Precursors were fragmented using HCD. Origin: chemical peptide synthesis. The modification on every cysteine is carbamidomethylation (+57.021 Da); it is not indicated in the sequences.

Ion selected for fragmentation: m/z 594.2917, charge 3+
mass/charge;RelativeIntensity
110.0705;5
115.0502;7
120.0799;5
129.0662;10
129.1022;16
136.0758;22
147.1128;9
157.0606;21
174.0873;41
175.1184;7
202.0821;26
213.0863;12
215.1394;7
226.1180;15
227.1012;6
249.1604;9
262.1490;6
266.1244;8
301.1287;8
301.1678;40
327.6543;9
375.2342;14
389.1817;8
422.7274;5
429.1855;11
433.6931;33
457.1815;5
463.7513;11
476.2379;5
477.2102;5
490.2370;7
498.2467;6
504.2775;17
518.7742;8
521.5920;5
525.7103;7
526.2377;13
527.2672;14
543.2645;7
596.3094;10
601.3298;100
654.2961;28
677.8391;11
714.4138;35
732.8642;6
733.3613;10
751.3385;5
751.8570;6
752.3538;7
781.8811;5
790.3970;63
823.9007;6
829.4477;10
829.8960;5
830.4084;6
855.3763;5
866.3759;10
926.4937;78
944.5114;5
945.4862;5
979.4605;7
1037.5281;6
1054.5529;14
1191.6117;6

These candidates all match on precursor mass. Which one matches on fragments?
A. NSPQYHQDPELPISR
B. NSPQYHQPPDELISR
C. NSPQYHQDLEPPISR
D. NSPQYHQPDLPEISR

NSPQYHQPDLPEISR, choice D.

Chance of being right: 99%
Peak annotations: 110.0705: imm H | 136.0758: imm Y | 174.0873: a2 | 175.1184: y1 | 202.0821: b2 | 213.0863: int. PD | 226.1180: int. PQ | 227.1012: int. PE | 262.1490: y2 | 266.1244: int. HQ | 301.1287: int. YH | 301.1678: y5++ | 375.2342: y3 | 389.1817: int. PQY | 429.1855: int. QYH | 463.7513: y8++ | 504.2775: y4 | 518.7742: y9-H2O++ | 526.2377: int. PQYH | 527.2672: y13+++ | 596.3094: y10++ | 601.3298: y5 | 654.2961: int. PQYHQ | 677.8391: y11++ | 714.4138: y6 | 732.8642: y12-H2O++ | 733.3613: y12-NH3++ | 781.8811: y13-NH3++ | 790.3970: y13++ | 829.4477: y7 | 855.3763: b7 | 926.4937: y8 | 1037.5281: y9-NH3 | 1054.5529: y9 | 1191.6117: y10